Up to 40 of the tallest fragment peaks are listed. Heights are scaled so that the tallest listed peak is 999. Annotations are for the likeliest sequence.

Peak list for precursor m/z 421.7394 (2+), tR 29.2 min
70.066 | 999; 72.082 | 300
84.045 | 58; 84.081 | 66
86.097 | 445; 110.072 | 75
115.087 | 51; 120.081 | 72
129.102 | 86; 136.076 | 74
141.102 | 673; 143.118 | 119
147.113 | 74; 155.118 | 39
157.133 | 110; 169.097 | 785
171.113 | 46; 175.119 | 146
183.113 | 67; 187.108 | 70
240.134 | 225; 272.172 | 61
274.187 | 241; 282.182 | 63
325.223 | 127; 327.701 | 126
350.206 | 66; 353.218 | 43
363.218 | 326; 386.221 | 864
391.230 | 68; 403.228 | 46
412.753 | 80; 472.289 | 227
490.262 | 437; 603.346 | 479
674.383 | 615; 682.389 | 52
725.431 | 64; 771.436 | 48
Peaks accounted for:
175.119 y1 +R
274.187 y2 +V
403.228 y3 +E
490.262 y4 +S
603.346 y5 +I
674.383 y6 +A
771.436 y7 +P
386.221 y7^2
169.097 b2 +AP
240.134 b3 +A
353.218 b4 +I
141.102 a2
325.223 a4
282.182 int. PAI
70.066 imm. P
72.082 imm. V
84.045 imm. E-H2O
86.097 imm. L/I
Proposed sequence: APAISEVR (confident)
Chemical formula: C36H63N11O12 | Monoisotopic mass: 841.4658 Da | Precursor mass error: -1.8 ppm | Matched intensity: 77% | Bond coverage: 7 of 7 | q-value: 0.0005 | Protein: ornithine aminotransferase (rocD, A0ABX6EFV4) | Measured neutral mass: 841.464 Da

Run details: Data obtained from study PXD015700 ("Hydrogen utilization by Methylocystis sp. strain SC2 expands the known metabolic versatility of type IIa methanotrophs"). Sample origin: Methylocystis hydrogenophila. Recorded for this sample: strain: SC2; material: cells. Digest: trypsin. The experiment used Q Exactive as its mass spectrometer.